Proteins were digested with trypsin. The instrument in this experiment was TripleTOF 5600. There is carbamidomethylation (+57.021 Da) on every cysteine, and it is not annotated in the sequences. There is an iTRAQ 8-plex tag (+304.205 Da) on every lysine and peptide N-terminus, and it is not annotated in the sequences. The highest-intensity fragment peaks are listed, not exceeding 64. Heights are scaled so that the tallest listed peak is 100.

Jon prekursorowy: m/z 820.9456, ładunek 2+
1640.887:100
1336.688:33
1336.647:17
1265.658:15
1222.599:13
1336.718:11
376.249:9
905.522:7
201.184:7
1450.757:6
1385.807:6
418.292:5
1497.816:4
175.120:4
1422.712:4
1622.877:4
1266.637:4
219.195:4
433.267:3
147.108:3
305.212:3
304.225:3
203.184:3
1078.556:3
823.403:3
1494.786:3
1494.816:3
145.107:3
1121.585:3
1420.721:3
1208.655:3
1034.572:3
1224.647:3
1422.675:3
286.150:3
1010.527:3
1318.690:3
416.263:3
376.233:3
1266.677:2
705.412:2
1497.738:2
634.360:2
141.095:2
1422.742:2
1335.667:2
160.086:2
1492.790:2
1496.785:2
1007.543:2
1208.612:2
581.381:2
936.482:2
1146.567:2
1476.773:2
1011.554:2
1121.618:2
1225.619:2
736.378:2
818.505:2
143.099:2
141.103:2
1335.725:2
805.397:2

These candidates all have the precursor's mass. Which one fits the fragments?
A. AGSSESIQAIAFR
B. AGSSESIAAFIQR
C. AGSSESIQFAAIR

Option B: AGSSESIAAFIQR. Counting the matched b and y ions gives 13 for A, 18 for B and 13 for C.

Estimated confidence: 99%
Labelled peaks: 175.120: y1, 286.150: y2-NH3, 305.212: cleaved tag, 376.249: b1, 416.263: y3, 433.267: b2, 634.360: y5, 705.412: y6, 736.378: b5, 805.397: b6-H2O, 818.505: y7, 823.403: b6, 905.522: y8, 936.482: b7, 1007.543: b8, 1034.572: y9, 1078.556: b9, 1121.585: y10, 1208.612: y11, 1225.619: b10, 1265.658: y12, 1640.887: parent